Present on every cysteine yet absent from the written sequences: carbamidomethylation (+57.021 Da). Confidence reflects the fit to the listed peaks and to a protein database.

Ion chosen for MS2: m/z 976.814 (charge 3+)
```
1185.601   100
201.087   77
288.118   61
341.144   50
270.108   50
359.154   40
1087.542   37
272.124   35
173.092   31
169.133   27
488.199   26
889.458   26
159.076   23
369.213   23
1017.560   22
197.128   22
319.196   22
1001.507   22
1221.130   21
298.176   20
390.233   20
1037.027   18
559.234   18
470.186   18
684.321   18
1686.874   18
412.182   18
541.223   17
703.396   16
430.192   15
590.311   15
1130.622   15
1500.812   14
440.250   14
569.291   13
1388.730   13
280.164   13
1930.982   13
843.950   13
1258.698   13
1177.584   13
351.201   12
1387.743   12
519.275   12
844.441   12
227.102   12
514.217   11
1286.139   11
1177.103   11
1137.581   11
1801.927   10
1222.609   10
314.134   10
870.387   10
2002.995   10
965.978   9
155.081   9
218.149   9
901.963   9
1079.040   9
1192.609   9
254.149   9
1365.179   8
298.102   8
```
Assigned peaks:
  218.149 y2 +AK
  319.196 y3 +T
  390.233 y4 +A
  519.275 y5 +E
  590.311 y6 +A
  703.396 y7 +L
  889.458 y9 +AD
  1017.560 y10 +K
  1130.622 y11 +L
  1258.698 y12 +Q
  1387.743 y13 +E
  1500.812 y14 +L
  1686.874 y16 +GE
  843.950 y16^2
  1801.927 y17 +D
  1930.982 y18 +E
  965.978 y18^2
  1001.507 y19^2 +A
  1037.027 y20^2 +A
  1087.542 y21^2 +T
  1185.601 y23^2 +PV
  1221.130 y24^2 +A
  201.087 b2 +AE
  288.118 b3 +S
  359.154 b4 +A
  488.199 b5 +E
  559.234 b6 +A
  1079.040 y21-17^2
  1177.103 y23-17^2
  270.108 b3-18
  341.144 b4-18
  470.186 b5-18
  541.223 b6-18
  173.092 a2
  159.076 int. SA
  169.133 int. PV-28
  197.128 int. PV
  272.124 int. AEA
  280.164 int. PVT-18
  298.176 int. PVT
  369.213 int. APVT
  440.250 int. PVTAA
  569.291 int. PVTAAE
Proposed sequence: AESAEAPVTAAEDGELEQLKADLAEATAK
Confidence: 0.99
PTMs: none; Formula: C123H202N32O50; Bonds covered: 23 of 28; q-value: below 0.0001; Protein match: WHEP-TRS domain-containing protein (SPO1866, Q5LSA2); Position in protein: 78-106; Species: Ruegeria pomeroyi; Precursor neutral mass: 2927.420 Da; Residues the ladder does not order: A1-E2, P7-V8, G14-E15, A21-D22, A28-K29

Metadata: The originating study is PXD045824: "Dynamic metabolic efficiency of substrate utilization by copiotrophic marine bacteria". Species in the dataset: Alteromonas macleodii and Ruegeria pomeroyi DSS-3. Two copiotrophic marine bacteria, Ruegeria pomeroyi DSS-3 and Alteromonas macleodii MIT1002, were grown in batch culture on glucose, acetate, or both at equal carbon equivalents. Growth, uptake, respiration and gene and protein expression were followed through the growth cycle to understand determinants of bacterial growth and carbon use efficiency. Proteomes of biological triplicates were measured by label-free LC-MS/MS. Experimental condition: strain: DSS-3; material: cells; medium: acetate. Digestion was done with trypsin. Instrument | Orbitrap Fusion.